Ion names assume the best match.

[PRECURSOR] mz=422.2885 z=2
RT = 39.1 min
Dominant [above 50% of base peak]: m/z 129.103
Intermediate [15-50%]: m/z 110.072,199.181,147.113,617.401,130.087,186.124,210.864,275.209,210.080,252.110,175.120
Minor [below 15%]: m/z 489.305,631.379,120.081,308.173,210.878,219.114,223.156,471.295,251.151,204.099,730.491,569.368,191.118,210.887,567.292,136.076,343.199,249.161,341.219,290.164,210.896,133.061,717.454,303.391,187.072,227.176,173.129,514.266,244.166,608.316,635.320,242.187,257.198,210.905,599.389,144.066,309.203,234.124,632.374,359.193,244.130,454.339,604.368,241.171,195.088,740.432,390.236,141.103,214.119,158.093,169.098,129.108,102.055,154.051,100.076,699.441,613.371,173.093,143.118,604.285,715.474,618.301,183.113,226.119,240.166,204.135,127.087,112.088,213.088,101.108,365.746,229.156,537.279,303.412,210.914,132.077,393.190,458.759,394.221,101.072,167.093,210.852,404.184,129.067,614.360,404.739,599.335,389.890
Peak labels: 147.113 = y1, 275.209 = y2, 390.236 = y3, 489.305 = y4, 617.401 = y5, 309.203 = y5²⁺, 730.491 = y6, 365.746 = y6²⁺, 227.176 = b2, 454.339 = b4, 569.368 = b5, 129.103 = y1-H2O, 130.087 = y1-NH3, 257.198 = y2-H2O, 471.295 = y4-H2O, 599.389 = y5-H2O, 199.181 = a2, 343.199 = internal KVD, 101.108 = imm. K
Best hit: LLKVDKK
Assignment confidence: very strong, 99%
Close rivals: none found
Mods: none
Elemental formula: C39H74N10O10
Monoisotopic mass: 842.5589 Da
Precursor error: +4.2 ppm
Explained intensity: 38%
From protein: Probable cytochrome P450 12a5, mitochondrial (Cyp12a5, Q9VE01)
Position in protein: 315-321
Organism: Drosophila melanogaster
Observed mass: 842.562 Da
Order not fixed by the main ion series: none

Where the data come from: This one is from Drosophila melanogaster. The protease used was trypsin. Fragmentation used: HCD.